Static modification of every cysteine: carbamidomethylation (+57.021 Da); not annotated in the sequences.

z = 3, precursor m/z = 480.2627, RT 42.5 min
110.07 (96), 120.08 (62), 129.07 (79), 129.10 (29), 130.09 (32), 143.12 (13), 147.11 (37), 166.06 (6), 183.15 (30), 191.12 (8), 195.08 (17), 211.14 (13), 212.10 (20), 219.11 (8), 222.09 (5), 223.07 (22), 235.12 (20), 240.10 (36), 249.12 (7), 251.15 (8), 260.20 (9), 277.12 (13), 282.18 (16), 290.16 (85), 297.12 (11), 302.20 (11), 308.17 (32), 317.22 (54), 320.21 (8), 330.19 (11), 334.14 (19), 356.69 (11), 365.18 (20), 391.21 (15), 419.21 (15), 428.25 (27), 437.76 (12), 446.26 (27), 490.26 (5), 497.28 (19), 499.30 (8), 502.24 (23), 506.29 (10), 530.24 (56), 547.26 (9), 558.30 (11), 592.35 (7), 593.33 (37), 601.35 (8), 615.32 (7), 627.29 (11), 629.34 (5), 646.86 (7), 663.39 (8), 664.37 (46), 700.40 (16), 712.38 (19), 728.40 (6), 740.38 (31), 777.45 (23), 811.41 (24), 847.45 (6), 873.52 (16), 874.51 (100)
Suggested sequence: EQGIHPLAFQ[Deamidated]GLK
ID confidence: 0.99
Modified residues: deamidation on Q10 | Theoretical neutral mass: 1437.7616 Da | Precursor error: +3.2 ppm | Bond coverage: 9 of 12 | Protein: Podocan (PODN, Q7Z5L7) | Position in protein: 347-359 | Protein's organism: Homo sapiens | Precursor neutral mass: 1437.766 Da
Labelled peaks:
- 110.07: imm. H
- 120.08: imm. F
- 129.10: y1-18
- 130.09: y1-17
- 147.11: y1
- 183.15: internal-PL-28
- 191.12: internal-AF-28
- 211.14: internal-PL
- 219.11: internal-AF
- 235.12: internal-HP
- 240.10: b2-18
- 249.12: internal-FQ[Deamidated]-28
- 251.15: internal-IH
- 260.20: y2
- 277.12: internal-FQ[Deamidated]
- 282.18: internal-PLA
- 297.12: b3-18
- 308.17: internal-GIH
- 317.22: y3
- 334.14: internal-FQ[Deamidated]G
- 428.25: y4-18
- 437.76: y8^2+
- 446.26: y4
- 506.29: y9^2+
- 547.26: b5-18
- 558.30: internal-PLAFQ[Deamidated]
- 593.33: y5
- 615.32: internal-PLAFQ[Deamidated]G
- 646.86: y12-17^2+
- 664.37: y6
- 777.45: y7
- 874.51: y8

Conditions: This sample is of Homo sapiens origin. Digestion enzyme: trypsin. MS/MS fragmentation: HCD.